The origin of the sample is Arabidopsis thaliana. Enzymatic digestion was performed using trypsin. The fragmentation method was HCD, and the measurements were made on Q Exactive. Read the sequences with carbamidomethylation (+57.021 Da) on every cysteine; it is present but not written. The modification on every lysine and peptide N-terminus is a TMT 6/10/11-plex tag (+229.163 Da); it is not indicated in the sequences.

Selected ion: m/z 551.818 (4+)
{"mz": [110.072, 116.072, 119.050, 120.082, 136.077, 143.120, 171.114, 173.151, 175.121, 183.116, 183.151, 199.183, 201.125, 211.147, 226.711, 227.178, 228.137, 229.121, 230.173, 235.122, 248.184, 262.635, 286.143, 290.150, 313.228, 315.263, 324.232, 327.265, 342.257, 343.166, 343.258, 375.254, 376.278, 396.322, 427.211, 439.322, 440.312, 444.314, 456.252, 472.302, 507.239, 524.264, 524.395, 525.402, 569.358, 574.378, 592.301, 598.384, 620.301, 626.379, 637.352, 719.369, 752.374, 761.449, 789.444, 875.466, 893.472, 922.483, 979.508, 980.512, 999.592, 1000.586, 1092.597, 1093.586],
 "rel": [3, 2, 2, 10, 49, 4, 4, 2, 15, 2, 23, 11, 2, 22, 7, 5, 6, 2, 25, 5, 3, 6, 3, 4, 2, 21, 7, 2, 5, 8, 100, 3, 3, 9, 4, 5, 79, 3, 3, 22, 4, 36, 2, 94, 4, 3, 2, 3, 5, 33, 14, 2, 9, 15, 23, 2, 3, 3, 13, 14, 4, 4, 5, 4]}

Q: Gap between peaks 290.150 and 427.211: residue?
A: gap=137.061; residue=histidine (H); residue mass=137.059

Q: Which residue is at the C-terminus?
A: Arginine, R.

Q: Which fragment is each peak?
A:
110.072  H immonium
136.077  Y immonium
143.120  int IG-CO
171.114  int IG
175.121  y1+
183.151  int PL-CO
199.183  int LI-CO
201.125  int ID-CO
211.147  int PL
227.178  int LI
228.137  int IGG
229.121  int ID
230.173  intact tag
235.122  int PH
262.635  y4++
286.143  int GID
290.150  y2+
315.263  a1+
324.232  int PLI
343.166  int GGID
343.258  b1+
427.211  y3+
472.302  b2+
507.239  y4-NH3+
524.264  y4+
569.358  b3+
598.384  a4+
626.379  b4+
637.352  y5+
752.374  y6+
761.449  a5+
789.444  b5+
922.483  y8+
979.508  y9+
980.512  y9+ 13C
999.592  b7+
1000.586  b7+ 13C
1092.597  y10+
1093.586  y10+ 13C

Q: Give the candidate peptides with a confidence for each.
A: {"LEPGYPLIIGGIDIPHDR": "secure"}

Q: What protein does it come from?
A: 2-C-methyl-D-erythritol 2,4-cyclodiphosphate synthase (AXX17_At1g57420, A0A178W7L9), residues 86 to 103; number of other genes with the same peptide: 1.

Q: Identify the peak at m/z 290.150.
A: The peak at m/z 290.150 belongs to y2+, i.e. the last 2 residues (DR), charge 1+.